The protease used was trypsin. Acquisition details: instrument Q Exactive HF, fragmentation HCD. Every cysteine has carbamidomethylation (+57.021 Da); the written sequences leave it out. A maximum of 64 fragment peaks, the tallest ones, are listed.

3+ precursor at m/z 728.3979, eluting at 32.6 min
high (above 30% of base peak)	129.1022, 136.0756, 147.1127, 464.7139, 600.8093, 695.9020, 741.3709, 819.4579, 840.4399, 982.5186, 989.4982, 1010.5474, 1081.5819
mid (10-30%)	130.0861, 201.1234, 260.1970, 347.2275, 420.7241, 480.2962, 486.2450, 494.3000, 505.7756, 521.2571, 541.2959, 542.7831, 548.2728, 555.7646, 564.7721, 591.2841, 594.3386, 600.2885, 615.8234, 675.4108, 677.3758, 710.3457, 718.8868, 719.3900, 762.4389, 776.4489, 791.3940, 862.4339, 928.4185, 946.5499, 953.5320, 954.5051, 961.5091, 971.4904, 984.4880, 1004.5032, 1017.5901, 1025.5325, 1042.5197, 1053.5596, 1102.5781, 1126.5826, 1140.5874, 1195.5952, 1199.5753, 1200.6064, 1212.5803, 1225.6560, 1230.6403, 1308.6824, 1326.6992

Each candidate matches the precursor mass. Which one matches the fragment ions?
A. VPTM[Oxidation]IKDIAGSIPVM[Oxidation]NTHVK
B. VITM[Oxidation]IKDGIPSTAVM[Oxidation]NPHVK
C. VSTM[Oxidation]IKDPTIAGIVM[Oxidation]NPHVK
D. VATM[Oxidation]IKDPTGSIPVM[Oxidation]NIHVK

Choose C, VSTM[Oxidation]IKDPTIAGIVM[Oxidation]NPHVK. Count the b and y ions that match: 1 for A, 6 for B, 17 for C and 4 for D.

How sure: 90%
Peak annotations: y1-H2O = 129.10, y7 = 840.44, y9 = 1010.55, y1 = 147.11, y10 = 1081.58, y6 = 741.37, b9 = 989.50, b12 = 1230.64, y4 = 480.30, y1-NH3 = 130.09, b9-H2O = 971.49, b12++ = 615.82, y7++ = 420.72, b13-NH3 = 1326.70, y5 = 594.34, y9-CH4SO = 946.55, b10 = 1102.58, y8 = 953.53, b7 = 791.39, b10-H2O++ = 542.78, y10++ = 541.30, y10-CH4SO = 1017.59, b5 = 548.27, y9++ = 505.78, y6-CH4SO = 677.38, b9-H2O++ = 486.25
Probable co-eluting peptide: KTVTAM[Oxidation]DVVYALK [z=2] - y2 = 260.20, y4 = 494.30, b8 = 862.43, b9 = 961.51, y9 = 1025.53, y10 = 1126.58, b11 = 1195.60, y11 = 1225.66, b12 = 1308.68